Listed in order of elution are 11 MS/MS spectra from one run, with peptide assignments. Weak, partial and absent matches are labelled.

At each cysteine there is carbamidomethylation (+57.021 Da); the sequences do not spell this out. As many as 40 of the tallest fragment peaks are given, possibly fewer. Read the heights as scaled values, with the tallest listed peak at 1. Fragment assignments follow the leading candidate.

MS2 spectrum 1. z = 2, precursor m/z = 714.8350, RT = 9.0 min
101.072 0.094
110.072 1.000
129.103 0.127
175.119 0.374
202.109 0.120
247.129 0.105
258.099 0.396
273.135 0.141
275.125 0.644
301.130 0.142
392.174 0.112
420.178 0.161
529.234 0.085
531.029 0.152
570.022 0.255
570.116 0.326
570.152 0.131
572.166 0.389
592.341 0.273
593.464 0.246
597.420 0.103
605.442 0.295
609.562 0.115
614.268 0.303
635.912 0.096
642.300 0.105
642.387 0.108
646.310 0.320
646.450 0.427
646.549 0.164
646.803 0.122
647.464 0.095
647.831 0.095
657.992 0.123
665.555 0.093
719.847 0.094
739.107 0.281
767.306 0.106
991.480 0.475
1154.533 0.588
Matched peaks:
* 175.12 = y1
* 392.17 = y3
* 529.23 = y4
* 991.48 = y8
* 1154.53 = y9
* 646.31 = y10++
* 275.13 = b2
* 420.18 = b3-H2O
* 247.13 = a2
* 273.14 = internal-HY-CO
* 301.13 = internal-HY
* 110.07 = H immonium
First choice: HHYSLYVHGCR (0.99)
Formula: C63H89N21O16S; Intensity explained: 44%; Bond coverage: 6 of 10; Protein match: Calsyntenin-1 (Clstn1, Q9EPL2); Residues the ladder does not order: S4-V7, G9-C10

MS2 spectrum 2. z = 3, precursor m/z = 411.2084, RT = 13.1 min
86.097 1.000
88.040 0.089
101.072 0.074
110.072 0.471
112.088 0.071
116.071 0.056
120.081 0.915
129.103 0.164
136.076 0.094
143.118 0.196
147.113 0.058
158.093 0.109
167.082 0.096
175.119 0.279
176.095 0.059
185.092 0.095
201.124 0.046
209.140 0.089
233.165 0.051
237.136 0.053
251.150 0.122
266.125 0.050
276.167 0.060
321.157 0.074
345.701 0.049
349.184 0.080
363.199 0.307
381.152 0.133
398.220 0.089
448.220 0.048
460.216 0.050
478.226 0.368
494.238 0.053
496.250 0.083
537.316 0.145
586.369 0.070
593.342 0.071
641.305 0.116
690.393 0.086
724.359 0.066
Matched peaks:
* 175.12 = y1
* 276.17 = y2
* 363.20 = y3
* 478.23 = y4
* 398.22 = b3
* 641.31 = b5
* 321.16 = b5++
* 158.09 = y1-NH3
* 460.22 = y4-H2O
* 233.17 = a2
* 251.15 = internal-LH
* 266.13 = internal-HQ
* 381.15 = internal-HQD
* 494.24 = internal-LHQD
* 86.10 = L/I immonium
* 88.04 = D immonium
* 101.07 = Q immonium
* 110.07 = H immonium
* 112.09 = R-NH3 immonium
* 120.08 = F immonium
First choice: FLHQDIDSTR (0.99)
Formula: C53H82N16O18; Intensity explained: 72%; Bond coverage: 6 of 9; Protein match: Cation-independent mannose-6-phosphate receptor (Igf2r, Q07113); Residues the ladder does not order: F1-H3, Q4-D5

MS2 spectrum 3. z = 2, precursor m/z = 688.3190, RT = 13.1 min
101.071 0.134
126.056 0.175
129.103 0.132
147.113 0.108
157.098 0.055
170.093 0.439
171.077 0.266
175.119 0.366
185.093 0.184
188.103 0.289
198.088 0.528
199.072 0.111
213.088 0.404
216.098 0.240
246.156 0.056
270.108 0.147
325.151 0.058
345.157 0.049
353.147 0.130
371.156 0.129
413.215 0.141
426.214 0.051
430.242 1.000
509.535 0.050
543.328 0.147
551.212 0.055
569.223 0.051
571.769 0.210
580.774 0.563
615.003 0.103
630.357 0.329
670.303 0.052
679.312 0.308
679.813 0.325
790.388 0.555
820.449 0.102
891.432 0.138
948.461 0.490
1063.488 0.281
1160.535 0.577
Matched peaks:
* 175.12 = y1
* 246.16 = y2
* 430.24 = y4
* 543.33 = y5
* 630.36 = y6
* 790.39 = y7
* 891.43 = y8
* 948.46 = y9
* 1063.49 = y10
* 1160.54 = y11
* 580.77 = y11++
* 216.10 = b2
* 413.22 = y4-NH3
* 571.77 = y11-H2O++
* 198.09 = b2-H2O
* 199.07 = b2-NH3
* 569.22 = b6-NH3
* 101.07 = a1
* 188.10 = a2
* 679.31 = p-H2O++
* 679.81 = p-NH3++
* 157.10 = internal-SP-CO
* 185.09 = internal-SP
* 213.09 = internal-PD
* 270.11 = internal-PDG
* 371.16 = internal-PDGT
First choice: QSPDGTCSLPSAR (0.99)
Formula: C54H90N18O22S; Intensity explained: 81%; Bond coverage: 10 of 12; Protein match: Leucyl-cystinyl aminopeptidase (Lnpep, Q8C129); Residues the ladder does not order: Q1-S2, P10-S11

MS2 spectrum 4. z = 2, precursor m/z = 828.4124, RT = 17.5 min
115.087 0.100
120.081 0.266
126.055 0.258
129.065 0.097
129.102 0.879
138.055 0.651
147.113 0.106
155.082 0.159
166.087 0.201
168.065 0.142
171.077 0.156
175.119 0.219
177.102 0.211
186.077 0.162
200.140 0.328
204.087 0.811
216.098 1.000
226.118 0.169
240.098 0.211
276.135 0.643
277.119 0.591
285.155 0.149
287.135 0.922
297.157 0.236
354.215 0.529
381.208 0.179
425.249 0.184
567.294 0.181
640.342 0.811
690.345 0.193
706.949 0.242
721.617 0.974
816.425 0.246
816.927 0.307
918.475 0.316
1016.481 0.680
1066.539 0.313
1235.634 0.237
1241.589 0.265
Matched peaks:
* 166.09 = y1
* 1016.48 = y11
* 1241.59 = y14
* 216.10 = b2
* 287.14 = b3
* 640.34 = b7
* 1066.54 = b13
* 276.14 = y2-H2O
* 277.12 = y2-NH3
* 226.12 = internal-PGA
* 297.16 = internal-PAQ
* 354.22 = internal-AKPG
* 425.25 = internal-QAKP
* 120.08 = F immonium
First choice: SQAKPGAPGGTGGPAQQF (0.90)
Formula: C71H110N22O24; Intensity explained: 48%; Bond coverage: 6 of 17; Protein match: Ephrin type-B receptor 4 (Ephb4, P54761); Residues the ladder does not order: S1-Q2, P5-A7, P8-G13, P14-Q17

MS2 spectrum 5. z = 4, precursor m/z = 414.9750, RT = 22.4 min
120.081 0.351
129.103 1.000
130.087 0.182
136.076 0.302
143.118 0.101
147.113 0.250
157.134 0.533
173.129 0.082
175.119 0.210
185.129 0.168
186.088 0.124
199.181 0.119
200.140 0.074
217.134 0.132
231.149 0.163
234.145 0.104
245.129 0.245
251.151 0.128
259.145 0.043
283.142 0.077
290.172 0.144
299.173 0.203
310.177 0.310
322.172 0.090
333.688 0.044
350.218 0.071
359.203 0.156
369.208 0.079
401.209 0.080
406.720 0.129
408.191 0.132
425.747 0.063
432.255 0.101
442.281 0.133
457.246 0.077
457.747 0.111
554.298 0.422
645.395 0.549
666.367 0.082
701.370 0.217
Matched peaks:
* 175.12 = y1
* 322.17 = y5++
* 401.21 = y7++
* 457.75 = y8++
* 245.13 = y4-NH3++
* 290.17 = y5-CH4SO++
* 666.37 = y6-CH4SO
* 369.21 = y7-CH4SO++
* 425.75 = y8-CH4SO++
* 310.18 = b3-NH3
First choice: KTPDTSLLASHM[Oxidation]LAR (0.90)
Formula: C70H121N21O23S; Intensity explained: 19%; Bond coverage: 4 of 14; Protein match: Prostaglandin F2 receptor negative regulator (Ptgfrn, Q9WV91); Residues the ladder does not order: K1-L7, A9-S10, H11-A14

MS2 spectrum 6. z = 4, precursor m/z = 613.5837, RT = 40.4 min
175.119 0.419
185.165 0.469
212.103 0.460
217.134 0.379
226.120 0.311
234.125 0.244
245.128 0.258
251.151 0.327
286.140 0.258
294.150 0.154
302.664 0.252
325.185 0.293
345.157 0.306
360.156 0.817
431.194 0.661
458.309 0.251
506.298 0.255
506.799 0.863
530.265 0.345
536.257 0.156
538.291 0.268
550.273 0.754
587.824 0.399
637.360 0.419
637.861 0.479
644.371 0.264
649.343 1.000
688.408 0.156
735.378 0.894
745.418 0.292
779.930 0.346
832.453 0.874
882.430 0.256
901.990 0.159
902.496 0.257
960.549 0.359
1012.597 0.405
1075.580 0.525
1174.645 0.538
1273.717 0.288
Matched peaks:
* 175.12 = y1
* 458.31 = y4
* 644.37 = y6
* 745.42 = y7
* 832.45 = y8
* 960.55 = y9
* 1075.58 = y10
* 538.29 = y10++
* 1174.65 = y11
* 587.82 = y11++
* 1273.72 = y12
* 637.36 = y12++
* 779.93 = y15++
* 901.99 = y17++
* 251.15 = b2
* 550.27 = b5
* 649.34 = b6
* 217.13 = internal-PF-CO
* 245.13 = internal-PF
* 286.14 = internal-DAV
* 360.16 = internal-PFD
* 431.19 = internal-PFDA
* 530.27 = internal-PFDAV
* 637.86 = y12++ isotope
* 902.50 = y17++ isotope
First choice: IHGQNVPFDAVVVDKSTGEGIIR (0.99)
Formula: C108H175N31O34; Intensity explained: 67%; Bond coverage: 13 of 22; Protein match: Calsyntenin-1 (Clstn1, Q9EPL2); Residues the ladder does not order: I1-H2, G3-N5, P7-F8, D9-V11, G18-E19, G20-I22

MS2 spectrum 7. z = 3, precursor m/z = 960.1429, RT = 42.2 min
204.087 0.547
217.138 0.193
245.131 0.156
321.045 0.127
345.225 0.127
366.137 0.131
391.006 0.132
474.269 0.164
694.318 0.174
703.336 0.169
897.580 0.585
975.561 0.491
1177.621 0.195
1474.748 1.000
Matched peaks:
* 345.23 = y3
* 474.27 = y4
* 975.56 = y8
* 1177.62 = y10
* 1474.75 = y13
* 245.13 = b2
* 694.32 = b12-NH3++
* 217.14 = a2
First choice: IMEFHHSHVGQTPAESDFQLLEVAR (0.90)
Formula: C127H192N36O39S; Intensity explained: 60%; Bond coverage: 6 of 24; Protein match: FERM, ARHGEF and pleckstrin domain-containing protein 1 (Farp1, F8VPU2); Residues the ladder does not order: I1-M2, E3-T12, P13-E15, S16-D17, F18-L21, V23-R25

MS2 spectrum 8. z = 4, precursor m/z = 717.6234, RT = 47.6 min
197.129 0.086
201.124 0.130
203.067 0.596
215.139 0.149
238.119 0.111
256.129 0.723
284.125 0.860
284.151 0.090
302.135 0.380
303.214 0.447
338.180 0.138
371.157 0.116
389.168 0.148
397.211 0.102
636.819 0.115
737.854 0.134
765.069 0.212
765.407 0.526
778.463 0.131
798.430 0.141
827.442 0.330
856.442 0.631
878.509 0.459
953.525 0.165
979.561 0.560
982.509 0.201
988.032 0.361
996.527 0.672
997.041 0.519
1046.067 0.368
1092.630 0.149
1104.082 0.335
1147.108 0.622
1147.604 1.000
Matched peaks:
* 303.21 = y2
* 878.51 = y7
* 979.56 = y8
* 1092.63 = y9
* 996.53 = y16++
* 1046.07 = y17++
* 1147.11 = y19++
* 765.07 = y19+++
* 203.07 = b2
* 302.14 = b3
* 389.17 = b4
* 988.03 = y16-NH3++
* 284.13 = b3-H2O
* 371.16 = b4-H2O
* 197.13 = internal-LT-H2O
* 215.14 = internal-LT
* 765.41 = y19+++ isotope
* 1147.60 = y19++ isotope
First choice: DSVSSVSDVSQYRVEHLTTFVLDRK (0.90)
Formula: C124H199N35O43; Intensity explained: 66%; Bond coverage: 10 of 24; Protein match: Epidermal growth factor receptor kinase substrate 8 (Eps8, Q08509); Residues the ladder does not order: D1-S2, S5-V6, S7-D8, S10-H16, T19-D23, R24-K25

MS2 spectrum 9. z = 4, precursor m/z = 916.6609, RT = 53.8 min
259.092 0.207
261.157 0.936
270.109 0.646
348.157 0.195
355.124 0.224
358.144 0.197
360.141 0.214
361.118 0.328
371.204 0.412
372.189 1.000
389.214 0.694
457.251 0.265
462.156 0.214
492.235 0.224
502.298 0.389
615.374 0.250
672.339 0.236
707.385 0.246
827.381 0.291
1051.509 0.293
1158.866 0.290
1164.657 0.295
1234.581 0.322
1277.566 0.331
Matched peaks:
* 261.16 = y2
* 389.21 = y3
* 502.30 = y4
* 615.37 = y5
* 361.12 = b3
* 371.20 = y3-H2O
* 372.19 = y3-NH3
First choice: ACEPIIQNFCHDVADNQIDSGDLM[Oxidation]ECLIQNK (0.60)

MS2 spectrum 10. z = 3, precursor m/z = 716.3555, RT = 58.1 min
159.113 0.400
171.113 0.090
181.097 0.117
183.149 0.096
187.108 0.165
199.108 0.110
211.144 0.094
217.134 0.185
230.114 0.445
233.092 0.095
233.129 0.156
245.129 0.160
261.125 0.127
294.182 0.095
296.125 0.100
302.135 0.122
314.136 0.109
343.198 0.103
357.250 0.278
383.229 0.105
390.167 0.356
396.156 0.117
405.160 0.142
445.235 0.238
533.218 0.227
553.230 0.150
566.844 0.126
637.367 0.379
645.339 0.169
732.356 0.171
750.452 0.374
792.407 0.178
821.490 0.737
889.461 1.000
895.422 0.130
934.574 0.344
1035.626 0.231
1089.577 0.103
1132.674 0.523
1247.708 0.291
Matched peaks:
* 357.25 = y3
* 645.34 = y5
* 792.41 = y6
* 889.46 = y7
* 445.24 = y7++
* 1089.58 = y9
* 230.11 = b2
* 343.20 = b3
* 732.36 = b6
* 895.42 = b7
* 390.17 = internal-PYE
* 405.16 = internal-PFC
* 533.22 = internal-PFCQ
* 553.23 = internal-PYEY
First choice: TQLPYEYYSLPFCQPIK (0.99)
Formula: C102H147N21O28S; Intensity explained: 40%; Bond coverage: 9 of 16; Protein match: Transmembrane 9 superfamily member 4 (Tm9sf4, Q8BH24); Residues the ladder does not order: T1-Q2, P4-E6, S9-L10, C13-Q14, P15-K17

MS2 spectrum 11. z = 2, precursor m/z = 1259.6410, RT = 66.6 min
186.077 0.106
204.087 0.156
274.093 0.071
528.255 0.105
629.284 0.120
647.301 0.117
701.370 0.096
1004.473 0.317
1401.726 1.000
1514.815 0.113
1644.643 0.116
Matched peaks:
* 1401.73 = y12
* 701.37 = y12++
* 1514.82 = y13
* 647.30 = b6
* 1004.47 = b10
First choice: [Gln->pyro-Glu]-QYASLTGTQALPPLFSLGYHQSR (0.60)

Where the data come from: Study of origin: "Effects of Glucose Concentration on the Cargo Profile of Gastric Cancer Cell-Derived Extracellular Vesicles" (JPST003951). The sample comes from Mus musculus. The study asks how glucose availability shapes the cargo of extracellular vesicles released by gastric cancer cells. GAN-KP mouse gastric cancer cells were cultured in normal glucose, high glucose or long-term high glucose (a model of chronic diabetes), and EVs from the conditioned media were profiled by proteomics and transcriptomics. Conditions of this sample: strain: GAN-KP gastric cancer cells; material: extracellular vesicles from conditioned medium. Proteins were proteolysed with trypsin. The mass spectrometer was Q Exactive.